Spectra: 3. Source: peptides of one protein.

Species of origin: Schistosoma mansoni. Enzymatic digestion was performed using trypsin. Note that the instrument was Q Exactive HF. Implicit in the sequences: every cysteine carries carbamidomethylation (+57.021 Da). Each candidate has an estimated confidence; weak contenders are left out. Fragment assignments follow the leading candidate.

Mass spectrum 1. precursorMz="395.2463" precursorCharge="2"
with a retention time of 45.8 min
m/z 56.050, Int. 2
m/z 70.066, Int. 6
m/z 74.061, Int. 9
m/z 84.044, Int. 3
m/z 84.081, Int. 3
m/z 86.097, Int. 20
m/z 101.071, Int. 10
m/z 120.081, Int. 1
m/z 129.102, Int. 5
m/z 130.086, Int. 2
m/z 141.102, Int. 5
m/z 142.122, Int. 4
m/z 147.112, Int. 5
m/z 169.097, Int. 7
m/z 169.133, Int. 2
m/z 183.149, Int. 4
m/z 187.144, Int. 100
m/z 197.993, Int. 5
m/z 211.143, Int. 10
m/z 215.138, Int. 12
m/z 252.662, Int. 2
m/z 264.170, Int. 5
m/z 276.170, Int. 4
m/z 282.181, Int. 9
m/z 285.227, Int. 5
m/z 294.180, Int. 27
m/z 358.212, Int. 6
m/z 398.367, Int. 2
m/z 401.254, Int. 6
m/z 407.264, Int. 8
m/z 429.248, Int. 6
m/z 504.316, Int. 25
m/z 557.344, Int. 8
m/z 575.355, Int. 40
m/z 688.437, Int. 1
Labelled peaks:
y(1) +K: 147.112
y(2) +F: 294.180
y(3) +L: 407.264
y(4) +P: 504.316
y(4)^2: 252.662
y(5) +A: 575.355
y(6) +I: 688.437
b(2) +TI: 215.138
y(1)-H2O: 129.102
y(1)-NH3: 130.086
y(2)-H2O: 276.170
a(1): 74.061
a(2): 187.144
int AP-CO: 141.102
int AP: 169.097
int PL-CO: 183.149
int PL: 211.143
int IAP: 282.181
int PLF: 358.212
int APLF: 429.248
imm(P): 70.066
imm(K-NH3): 84.081
imm(L/I): 86.097
imm(F): 120.081
Rank 1: TIAPLFK - almost certain

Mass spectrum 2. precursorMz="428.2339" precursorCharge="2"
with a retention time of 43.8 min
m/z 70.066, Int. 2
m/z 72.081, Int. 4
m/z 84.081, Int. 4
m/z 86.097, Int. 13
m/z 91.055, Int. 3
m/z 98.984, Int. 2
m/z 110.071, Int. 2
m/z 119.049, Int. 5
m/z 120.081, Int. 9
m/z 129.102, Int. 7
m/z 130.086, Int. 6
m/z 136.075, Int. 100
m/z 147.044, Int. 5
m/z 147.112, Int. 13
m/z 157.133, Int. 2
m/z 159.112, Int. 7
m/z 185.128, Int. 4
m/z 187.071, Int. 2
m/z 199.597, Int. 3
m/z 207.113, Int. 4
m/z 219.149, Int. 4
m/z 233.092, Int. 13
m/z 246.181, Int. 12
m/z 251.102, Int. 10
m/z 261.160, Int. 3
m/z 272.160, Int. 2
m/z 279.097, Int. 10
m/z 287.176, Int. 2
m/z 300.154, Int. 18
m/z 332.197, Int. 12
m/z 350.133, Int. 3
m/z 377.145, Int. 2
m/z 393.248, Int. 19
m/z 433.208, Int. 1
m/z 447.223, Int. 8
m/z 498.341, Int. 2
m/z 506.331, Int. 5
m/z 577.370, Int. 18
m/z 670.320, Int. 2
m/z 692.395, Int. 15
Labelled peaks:
y(1) +K: 147.112
y(2) +V: 246.181
y(3) +F: 393.248
y(4) +I: 506.331
y(5) +A: 577.370
y(6) +D: 692.395
b(2) +YD: 279.097
b(3) +A: 350.133
y(1)-H2O: 129.102
y(1)-NH3: 130.086
a(2): 251.102
int AI-CO: 157.133
int AI: 185.128
int DA: 187.071
int IF: 261.160
int DAI: 300.154
int AIF: 332.197
int DAIF: 447.223
imm(V): 72.081
imm(K-NH3): 84.081
imm(L/I): 86.097
imm(F): 120.081
imm(Y): 136.075
Rank 1: YDAIFVK - almost certain

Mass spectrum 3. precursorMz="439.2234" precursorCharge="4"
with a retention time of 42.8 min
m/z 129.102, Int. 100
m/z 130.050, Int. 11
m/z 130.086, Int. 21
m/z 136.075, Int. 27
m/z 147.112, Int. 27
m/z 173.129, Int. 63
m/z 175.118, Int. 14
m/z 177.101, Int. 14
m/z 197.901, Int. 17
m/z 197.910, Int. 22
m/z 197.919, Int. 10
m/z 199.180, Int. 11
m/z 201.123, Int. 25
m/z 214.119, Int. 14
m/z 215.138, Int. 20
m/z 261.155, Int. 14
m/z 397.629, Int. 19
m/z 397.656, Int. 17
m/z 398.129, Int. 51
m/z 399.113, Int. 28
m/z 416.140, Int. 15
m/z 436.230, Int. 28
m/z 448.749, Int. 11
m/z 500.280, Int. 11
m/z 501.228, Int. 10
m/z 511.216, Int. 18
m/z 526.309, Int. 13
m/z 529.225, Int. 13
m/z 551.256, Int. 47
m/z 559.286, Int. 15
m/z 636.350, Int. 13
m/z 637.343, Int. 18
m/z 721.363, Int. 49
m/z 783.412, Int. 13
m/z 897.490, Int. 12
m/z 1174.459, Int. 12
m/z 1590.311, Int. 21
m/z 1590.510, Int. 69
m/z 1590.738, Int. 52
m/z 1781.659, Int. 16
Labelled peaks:
y(1) +K: 147.112
y(2) +N: 261.155
y(4) +HK: 526.309
y(6) +EQ: 783.412
y(7)^2 +L: 448.749
b(4): 416.140
b(5) +L: 529.225
y(1)-H2O: 129.102
y(1)-NH3: 130.086
y(5)-NH3: 637.343
b(4)-H2O: 398.129
b(4)-NH3: 399.113
b(5)-H2O: 511.216
b(14)-NH3: 1590.738
a(5): 501.228
Rank 1: QDGDLESLLEQHKNK - almost certain

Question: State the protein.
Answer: Thioredoxin (Q8T9N5).

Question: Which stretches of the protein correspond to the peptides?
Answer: QDGDLESLLEQHKNK (9-23), TIAPLFK (39-45), YDAIFVK (51-57).

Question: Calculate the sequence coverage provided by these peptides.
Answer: 29 out of 106 residues (27%).